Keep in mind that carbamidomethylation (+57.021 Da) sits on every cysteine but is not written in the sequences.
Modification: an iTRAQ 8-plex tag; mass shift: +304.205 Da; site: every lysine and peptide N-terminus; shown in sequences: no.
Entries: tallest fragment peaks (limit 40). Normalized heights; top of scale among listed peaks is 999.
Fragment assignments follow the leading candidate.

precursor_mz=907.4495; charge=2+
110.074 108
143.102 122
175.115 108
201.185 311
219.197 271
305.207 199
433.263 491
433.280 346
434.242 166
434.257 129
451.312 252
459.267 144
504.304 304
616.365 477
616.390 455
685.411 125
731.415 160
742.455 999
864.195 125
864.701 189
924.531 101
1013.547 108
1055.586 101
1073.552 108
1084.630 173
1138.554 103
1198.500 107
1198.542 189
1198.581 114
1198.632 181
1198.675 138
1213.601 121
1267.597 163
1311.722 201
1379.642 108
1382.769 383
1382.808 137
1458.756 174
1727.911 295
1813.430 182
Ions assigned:
y6: 616.39
y7: 731.42
y10: 1138.55
y11: 1267.60
b1: 434.26
First choice: ELEDEYN(deam)ALIGSR 0.90
Elemental formula: C71[13C]7H124N19[15N]O29; Taxon: Arachis hypogaea; Precursor neutral mass: 1812.884 Da; Stretches of unproven order: D4-Y6, A8-R13

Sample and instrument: The origin of the sample is Arachis hypogaea. Conditions of this sample: run type: fraction series; material: shell; extract: high-pH reversed-phase peptide fraction; itraq channels: mixed treatment conditions. Peptides were generated by digestion with trypsin. Spectra were acquired on TripleTOF 5600.